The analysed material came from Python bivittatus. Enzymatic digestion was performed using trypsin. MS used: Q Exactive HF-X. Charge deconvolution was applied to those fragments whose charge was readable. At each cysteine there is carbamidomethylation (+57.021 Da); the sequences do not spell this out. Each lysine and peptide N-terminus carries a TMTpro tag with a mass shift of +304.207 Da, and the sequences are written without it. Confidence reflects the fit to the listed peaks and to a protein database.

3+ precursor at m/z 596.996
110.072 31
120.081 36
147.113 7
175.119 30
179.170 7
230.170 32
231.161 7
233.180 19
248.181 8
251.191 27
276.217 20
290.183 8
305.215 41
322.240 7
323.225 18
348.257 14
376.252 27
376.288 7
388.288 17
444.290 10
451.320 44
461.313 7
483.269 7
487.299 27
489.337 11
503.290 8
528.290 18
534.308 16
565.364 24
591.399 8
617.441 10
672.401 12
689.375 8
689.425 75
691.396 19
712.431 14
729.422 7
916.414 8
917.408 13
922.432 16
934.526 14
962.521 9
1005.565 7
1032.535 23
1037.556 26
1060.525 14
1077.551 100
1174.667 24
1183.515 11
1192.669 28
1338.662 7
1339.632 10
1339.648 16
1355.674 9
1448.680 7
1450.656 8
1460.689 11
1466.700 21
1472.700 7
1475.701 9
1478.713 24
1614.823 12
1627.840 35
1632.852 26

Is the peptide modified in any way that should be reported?
The answer is no.

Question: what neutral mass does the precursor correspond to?
1787.966 Da. Working: subtract the proton mass 1.00728 from the m/z, then multiply by 3.

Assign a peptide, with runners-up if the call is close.
RLDGSEDFNK
Est. probability: 0.99
Could also be: -

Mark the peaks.
m/z 1077.551: b7
m/z 689.425: b3
m/z 451.320: y1
m/z 305.215: cleaved tag
m/z 120.081: F immonium
m/z 565.364: y2
m/z 712.431: y3
m/z 1060.525: b7-NH3
m/z 934.526: a6
m/z 672.401: b3-NH3
m/z 962.521: b6
m/z 1338.662: b9
m/z 461.313: b1
m/z 231.161: b1²⁺
m/z 729.422: b4-NH3

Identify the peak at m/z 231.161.
The peak at m/z 231.161 is the ion b1²⁺, which here means the first residue (R), charge 2+.

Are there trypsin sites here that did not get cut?
The chain stayed uncut after R1, which makes 1.